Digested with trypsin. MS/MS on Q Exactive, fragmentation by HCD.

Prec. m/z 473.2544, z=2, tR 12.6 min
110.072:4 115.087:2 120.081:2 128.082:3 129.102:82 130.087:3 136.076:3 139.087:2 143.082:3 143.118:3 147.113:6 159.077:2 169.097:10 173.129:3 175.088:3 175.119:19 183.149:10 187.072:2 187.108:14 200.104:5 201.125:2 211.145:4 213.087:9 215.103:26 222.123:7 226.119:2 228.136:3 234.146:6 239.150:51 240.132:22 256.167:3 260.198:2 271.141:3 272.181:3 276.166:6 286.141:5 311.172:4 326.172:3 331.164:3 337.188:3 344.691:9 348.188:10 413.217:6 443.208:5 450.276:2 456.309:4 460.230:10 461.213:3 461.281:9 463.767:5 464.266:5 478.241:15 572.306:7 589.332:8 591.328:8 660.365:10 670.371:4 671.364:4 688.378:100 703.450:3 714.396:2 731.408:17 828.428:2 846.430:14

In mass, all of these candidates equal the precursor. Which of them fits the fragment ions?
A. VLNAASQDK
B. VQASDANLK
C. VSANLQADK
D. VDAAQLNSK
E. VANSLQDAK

The answer is VDAAQLNSK, option D.

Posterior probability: 99%
Ion assignments:
* 129.10 = y1-H2O
* 130.09 = y1-NH3
* 147.11 = y1
* 187.11 = a2
* 215.10 = b2
* 234.15 = y2
* 271.14 = int(AAQ)
* 286.14 = b3
* 331.16 = y3-NH3
* 348.19 = y3
* 572.31 = y5-NH3
* 589.33 = y5
* 660.37 = y6
* 731.41 = y7
* 828.43 = y8-H2O
* 846.43 = y8